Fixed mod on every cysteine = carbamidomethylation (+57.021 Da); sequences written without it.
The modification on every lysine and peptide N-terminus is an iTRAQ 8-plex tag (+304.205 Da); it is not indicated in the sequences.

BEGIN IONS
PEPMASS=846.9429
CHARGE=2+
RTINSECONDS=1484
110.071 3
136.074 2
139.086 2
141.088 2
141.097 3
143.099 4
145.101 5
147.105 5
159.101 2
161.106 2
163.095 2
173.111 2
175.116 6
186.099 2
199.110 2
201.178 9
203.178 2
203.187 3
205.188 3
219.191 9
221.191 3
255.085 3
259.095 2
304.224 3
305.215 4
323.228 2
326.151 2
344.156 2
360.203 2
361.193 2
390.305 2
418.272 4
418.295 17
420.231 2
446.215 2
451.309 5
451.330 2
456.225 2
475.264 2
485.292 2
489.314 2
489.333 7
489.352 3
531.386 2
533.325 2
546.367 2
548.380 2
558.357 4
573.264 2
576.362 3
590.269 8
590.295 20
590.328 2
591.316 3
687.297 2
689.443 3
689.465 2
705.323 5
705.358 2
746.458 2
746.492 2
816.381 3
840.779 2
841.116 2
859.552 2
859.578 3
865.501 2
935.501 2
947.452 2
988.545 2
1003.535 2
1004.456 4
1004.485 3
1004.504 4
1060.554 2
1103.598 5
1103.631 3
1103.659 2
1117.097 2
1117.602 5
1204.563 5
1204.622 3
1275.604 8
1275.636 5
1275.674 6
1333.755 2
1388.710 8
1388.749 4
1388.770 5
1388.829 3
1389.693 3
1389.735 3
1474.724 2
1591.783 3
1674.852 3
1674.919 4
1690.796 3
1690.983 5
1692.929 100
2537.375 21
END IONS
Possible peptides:
1) LASIGLEN[Deamidated]TEANR 0.99
Elemental formula: C64[13C]7H121N20[15N]O26; Theoretical neutral mass: 1691.8997 Da; Precursor error: -16.8 ppm; Share of listed intensity explained: 22%; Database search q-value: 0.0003; Order not shown by the fragments: T9-E10, A11-N12
Fragment annotation: y1 at 175.116; y3 at 360.203; y5 at 590.295; y6 at 705.323; y8 at 947.452; y9 at 1004.456; y11 at 1204.563; y12 at 1275.604; b1 at 418.295; b2 at 489.333; b3 at 576.362; b4 at 689.443; b5 at 746.458; b6 at 859.552; b8 at 1103.631; y5-NH3 at 573.264; y6-H2O at 687.297; y6-H2O 2+ at 344.156; b3-H2O at 558.357; a1 at 390.305; a3 at 548.380

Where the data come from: The sample was obtained from Arachis hypogaea. Experimental condition: run type: fraction series; material: shell; extract: high-pH reversed-phase peptide fraction; itraq channels: mixed treatment conditions. Protein digestion was performed with trypsin. The instrument used was TripleTOF 5600.